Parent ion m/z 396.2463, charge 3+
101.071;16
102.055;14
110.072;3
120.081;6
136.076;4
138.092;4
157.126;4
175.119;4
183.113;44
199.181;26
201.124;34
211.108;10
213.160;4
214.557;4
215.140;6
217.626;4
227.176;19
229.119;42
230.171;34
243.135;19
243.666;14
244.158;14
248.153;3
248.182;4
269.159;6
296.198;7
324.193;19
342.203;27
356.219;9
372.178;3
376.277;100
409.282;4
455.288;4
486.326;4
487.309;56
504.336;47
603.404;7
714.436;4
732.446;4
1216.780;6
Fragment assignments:
- y1, 376.277
- y2-NH3, 487.309
- y2, 504.336
- b2, 229.119
- intact tag, 230.171
- a2, 201.124
- b3, 342.203
- int. LL-CO, 199.181
- int. LE, 243.135
- b3-H2O, 324.193
- int. LL, 227.176
- immonium Q, 101.071
- a1, 102.055
- y2-NH3(2+), 244.158
- b2-H2O, 211.108
- int. LLE, 356.219
- y3, 603.404
- int. LE-CO, 215.140
- b4, 455.288
- y2-H2O, 486.326
- y4, 732.446
- y4-H2O, 714.436
- int. VL, 213.160
Best hit: EVLLEVQK(tmt)
ID confidence: confident, 99%
Formula: C51[13C]4H96N11[15N]O16 | Matched intensity: 80% | Bonds covered: 6 of 7 | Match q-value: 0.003 | Source protein: Protein kinase C and casein kinase substrate in neurons protein 2 (PACSIN2, Q9UNF0) | Organism: Homo sapiens | Precursor neutral mass: 1185.717 Da | Stretches of unproven order: E1-V2

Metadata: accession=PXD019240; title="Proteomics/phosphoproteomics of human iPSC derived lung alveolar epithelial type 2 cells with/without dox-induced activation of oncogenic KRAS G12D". Taxon: Homo sapiens. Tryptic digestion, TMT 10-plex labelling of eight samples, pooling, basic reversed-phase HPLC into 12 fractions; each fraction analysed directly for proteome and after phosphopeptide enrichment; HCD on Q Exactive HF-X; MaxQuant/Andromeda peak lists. Conditions of this sample: strain: iPSC line with NKX2-1 GFP and SFTPC tdTomato reporters; material: iPSC-derived alveolar epithelial type 2 cells; genotype: doxycycline-inducible KRAS G12D in AAVS1; extract: whole proteome; tmt mix: doxycycline vs vehicle. Enzyme: trypsin. Note that the instrument was Q Exactive HF-X. These are deconvoluted peaks, so an ion of higher charge, the precursor included, can appear at its 1+ m/z.